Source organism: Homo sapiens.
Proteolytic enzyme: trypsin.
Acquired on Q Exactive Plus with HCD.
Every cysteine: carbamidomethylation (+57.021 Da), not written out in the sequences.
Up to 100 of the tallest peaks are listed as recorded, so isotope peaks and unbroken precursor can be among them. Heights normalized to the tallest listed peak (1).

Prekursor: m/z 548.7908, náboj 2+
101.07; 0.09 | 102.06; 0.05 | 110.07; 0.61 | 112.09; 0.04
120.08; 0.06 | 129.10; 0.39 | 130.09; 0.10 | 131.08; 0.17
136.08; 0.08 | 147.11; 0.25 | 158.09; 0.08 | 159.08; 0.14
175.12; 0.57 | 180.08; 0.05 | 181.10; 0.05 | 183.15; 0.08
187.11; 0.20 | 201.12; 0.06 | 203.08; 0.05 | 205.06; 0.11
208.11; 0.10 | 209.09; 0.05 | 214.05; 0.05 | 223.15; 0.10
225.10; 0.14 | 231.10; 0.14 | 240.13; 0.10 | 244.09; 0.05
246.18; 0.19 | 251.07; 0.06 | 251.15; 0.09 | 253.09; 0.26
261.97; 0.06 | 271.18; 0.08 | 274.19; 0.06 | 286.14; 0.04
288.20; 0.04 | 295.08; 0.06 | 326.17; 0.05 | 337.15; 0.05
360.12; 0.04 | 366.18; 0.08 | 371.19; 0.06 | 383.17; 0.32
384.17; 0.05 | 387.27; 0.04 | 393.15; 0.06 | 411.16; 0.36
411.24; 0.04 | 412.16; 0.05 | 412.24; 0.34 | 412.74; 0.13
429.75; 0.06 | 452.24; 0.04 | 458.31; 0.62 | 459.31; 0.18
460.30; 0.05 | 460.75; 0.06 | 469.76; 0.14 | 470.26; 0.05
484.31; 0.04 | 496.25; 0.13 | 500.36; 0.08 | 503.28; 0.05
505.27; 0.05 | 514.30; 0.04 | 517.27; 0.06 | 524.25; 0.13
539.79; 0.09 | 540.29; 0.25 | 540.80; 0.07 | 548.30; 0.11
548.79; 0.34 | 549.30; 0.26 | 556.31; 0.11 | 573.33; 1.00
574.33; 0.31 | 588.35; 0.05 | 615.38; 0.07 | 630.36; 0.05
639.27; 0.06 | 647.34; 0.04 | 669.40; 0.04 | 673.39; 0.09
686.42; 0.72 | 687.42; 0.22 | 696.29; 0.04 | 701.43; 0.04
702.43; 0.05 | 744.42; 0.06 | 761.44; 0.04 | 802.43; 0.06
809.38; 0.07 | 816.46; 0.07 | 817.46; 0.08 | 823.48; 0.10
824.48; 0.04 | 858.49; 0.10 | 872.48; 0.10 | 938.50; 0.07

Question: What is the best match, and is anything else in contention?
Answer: SADHLN[Deamidated]GLLR (confident, 99%)

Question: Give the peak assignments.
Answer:
ion	m/z
imm H	110.07
imm R-NH3	112.09
a2+	131.08
y1-NH3+	158.09
b2+	159.08
y1+	175.12
internal HL-CO	223.15
internal DH-CO	225.10
internal HL	251.15
internal DH	253.09
y2-NH3+	271.18
internal LN[Deamidated]G	286.14
y2+	288.20
internal DHL	366.18
a4+	383.17
a4+ isotope	384.17
b4-H2O+	393.15
b4+	411.16
b4+ isotope	412.16
y7++	412.24
y7++ isotope	412.74
y4+	458.31
y4+ isotope	459.31
y8-H2O++	460.75
y8++	469.76
y8++ isotope	470.26
a5+	496.25
y9++	505.27
b5+	524.25
precursor-H2O++	539.79
precursor++	548.79
y5-NH3+	556.31
y5+	573.33
y5+ isotope	574.33
b6+	639.27
y6-NH3+	669.40
y6+	686.42
y6+ isotope	687.42
b7+	696.29
b8+	809.38
y7+	823.48
y7+ isotope	824.48
y8+	938.50

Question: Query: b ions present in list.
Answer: b2, b4, b5, b6, b7 and b8.

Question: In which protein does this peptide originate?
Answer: RanBP2-like and GRIP domain-containing protein 3 (RGPD3, A6NKT7), residues 1665 to 1674 (not unique: other genes encoding it, 4).